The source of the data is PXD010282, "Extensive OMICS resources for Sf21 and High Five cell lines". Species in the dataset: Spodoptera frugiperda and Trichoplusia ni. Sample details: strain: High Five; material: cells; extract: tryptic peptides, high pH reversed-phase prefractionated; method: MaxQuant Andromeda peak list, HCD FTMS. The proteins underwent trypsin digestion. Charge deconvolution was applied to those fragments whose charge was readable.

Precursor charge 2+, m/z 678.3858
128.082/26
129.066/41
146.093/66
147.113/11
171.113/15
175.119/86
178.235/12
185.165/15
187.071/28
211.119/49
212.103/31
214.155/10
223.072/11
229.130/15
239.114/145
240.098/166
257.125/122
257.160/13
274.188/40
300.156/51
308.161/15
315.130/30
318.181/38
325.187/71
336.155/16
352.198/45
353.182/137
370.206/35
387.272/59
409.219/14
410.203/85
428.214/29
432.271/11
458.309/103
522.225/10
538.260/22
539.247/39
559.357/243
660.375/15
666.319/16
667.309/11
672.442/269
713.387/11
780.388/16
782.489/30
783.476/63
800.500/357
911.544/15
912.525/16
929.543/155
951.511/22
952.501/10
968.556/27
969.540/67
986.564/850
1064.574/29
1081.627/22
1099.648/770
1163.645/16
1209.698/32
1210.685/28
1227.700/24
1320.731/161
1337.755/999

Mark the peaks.
175.119 y1 +R; 274.188 y2 +V; 387.272 y3 +L; 458.309 y4 +A; 559.357 y5 +T; 672.442 y6 +L; 800.500 y7 +Q; 929.543 y8 +E; 986.564 y9 +G; 1099.648 y10 +L; 1227.700 y11 +Q; 257.125 b2 +QQ; 370.206 b3 +L; 257.160 y2-NH3; 782.489 y7-H2O; 783.476 y7-NH3; 968.556 y9-H2O; 969.540 y9-NH3; 1209.698 y11-H2O; 1210.685 y11-NH3; 239.114 b2-H2O; 240.098 b2-NH3; 352.198 b3-H2O; 353.182 b3-NH3; 409.219 b4-H2O; 410.203 b4-NH3; 538.260 b5-H2O; 539.247 b5-NH3; 666.319 b6-H2O; 667.309 b6-NH3; 780.388 b7-NH3; 1064.574 b10-H2O; 1163.645 b11-H2O; 229.130 a2; 171.113 internal LG; 187.071 internal GE; 300.156 internal LGE; 315.130 internal GEQ; 428.214 internal QLGE

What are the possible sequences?
1. QQLGEQLTALVR - 0.99

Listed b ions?
b2 and b3.